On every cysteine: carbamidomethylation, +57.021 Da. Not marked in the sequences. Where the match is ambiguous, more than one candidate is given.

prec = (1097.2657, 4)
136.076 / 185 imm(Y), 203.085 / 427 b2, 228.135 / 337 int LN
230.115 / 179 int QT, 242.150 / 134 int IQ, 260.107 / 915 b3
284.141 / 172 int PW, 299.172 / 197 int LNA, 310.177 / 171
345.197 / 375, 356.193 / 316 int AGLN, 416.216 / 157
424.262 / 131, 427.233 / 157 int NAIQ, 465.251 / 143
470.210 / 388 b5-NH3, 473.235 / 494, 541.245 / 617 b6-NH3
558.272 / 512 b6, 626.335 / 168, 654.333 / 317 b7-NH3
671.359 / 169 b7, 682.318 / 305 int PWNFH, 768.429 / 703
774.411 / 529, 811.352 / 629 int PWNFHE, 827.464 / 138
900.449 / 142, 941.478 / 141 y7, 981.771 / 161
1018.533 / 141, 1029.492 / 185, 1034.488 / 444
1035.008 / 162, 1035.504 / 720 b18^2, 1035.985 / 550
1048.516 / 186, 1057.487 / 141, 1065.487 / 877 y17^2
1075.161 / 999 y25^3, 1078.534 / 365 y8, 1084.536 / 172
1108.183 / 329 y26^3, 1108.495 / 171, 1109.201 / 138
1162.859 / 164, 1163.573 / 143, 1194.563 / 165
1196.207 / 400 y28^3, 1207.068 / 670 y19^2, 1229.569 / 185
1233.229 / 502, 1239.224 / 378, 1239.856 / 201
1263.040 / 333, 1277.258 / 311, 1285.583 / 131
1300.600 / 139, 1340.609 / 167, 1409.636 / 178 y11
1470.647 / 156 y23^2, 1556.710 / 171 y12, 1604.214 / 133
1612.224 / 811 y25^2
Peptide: MAGLNAIQTYVPWNFHEPWPGQYQFSEDHDVEYFLR at M+1
Confidence: high
Elemental formula: C205H278N50O57S; Cleavages seen: 15 of 35; From protein: Beta-galactosidase (GLB1, P16278); Taxon: Homo sapiens; Neutral mass: 4385.034 Da (M+1 peak); Stretches of unproven order: M1-A2, L4-A6, T9-Y10, P12-W13, N14-E17, P20-Q24, S26-D28, D30-R36

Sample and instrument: The specimen is from Homo sapiens. The digesting enzyme was trypsin. Fragmentation: HCD.